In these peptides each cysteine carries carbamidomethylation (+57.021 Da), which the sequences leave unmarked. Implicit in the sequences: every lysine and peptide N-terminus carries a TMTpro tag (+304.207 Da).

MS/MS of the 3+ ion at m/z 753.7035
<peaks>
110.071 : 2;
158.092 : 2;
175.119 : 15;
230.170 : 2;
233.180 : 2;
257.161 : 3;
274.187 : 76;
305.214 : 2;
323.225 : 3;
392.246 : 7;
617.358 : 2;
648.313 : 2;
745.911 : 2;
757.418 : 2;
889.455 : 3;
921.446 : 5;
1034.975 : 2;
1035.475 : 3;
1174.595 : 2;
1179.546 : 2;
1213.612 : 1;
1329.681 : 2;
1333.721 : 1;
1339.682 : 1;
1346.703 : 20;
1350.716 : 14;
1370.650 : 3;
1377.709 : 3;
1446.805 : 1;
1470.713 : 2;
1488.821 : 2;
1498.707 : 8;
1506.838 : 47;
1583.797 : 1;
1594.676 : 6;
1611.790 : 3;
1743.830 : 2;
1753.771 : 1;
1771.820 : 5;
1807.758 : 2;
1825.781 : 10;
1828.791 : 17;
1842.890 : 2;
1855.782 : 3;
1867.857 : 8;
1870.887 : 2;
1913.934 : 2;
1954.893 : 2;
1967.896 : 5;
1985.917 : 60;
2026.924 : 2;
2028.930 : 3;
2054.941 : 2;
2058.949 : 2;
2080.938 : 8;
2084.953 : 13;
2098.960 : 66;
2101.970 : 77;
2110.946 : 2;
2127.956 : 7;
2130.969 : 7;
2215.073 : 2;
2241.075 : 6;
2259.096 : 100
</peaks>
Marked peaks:
* 158.092 = y1-NH3
* 175.119 = y1
* 257.161 = y2-NH3
* 274.187 = y2
* 305.214 = cleaved tag
* 392.246 = b1
* 617.358 = b3
* 648.313 = y5
* 889.455 = y7
* 1179.546 = y10-NH3
* 1370.650 = b11
* 1470.713 = a12
* 1498.707 = b12
* 1583.797 = a13
* 1611.790 = b13
* 1743.830 = a14
* 1753.771 = y16-NH3
* 1771.820 = b14
* 1842.890 = a15
* 1867.857 = y17
* 1870.887 = b15
* 1967.896 = b16-H2O
* 1985.917 = b16
* 2259.096 = precursor
Putative peptide: SPQSNGTSGVEQICVDVR with a sodium ion in place of a proton (+21.982 Da) (unlocalised)
Confidence: 90%
Protein's organism: Rattus norvegicus
Observed mass: 2258.089 Da

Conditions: Sampled organism(s): Rattus norvegicus. Experimental condition: material: hippocampus; time: aged (70 weeks old at start); tmt mix: ethanol gavage and water gavage rats; fraction: 15. Digestion of the proteins employed trypsin. Acquired on Q Exactive HF.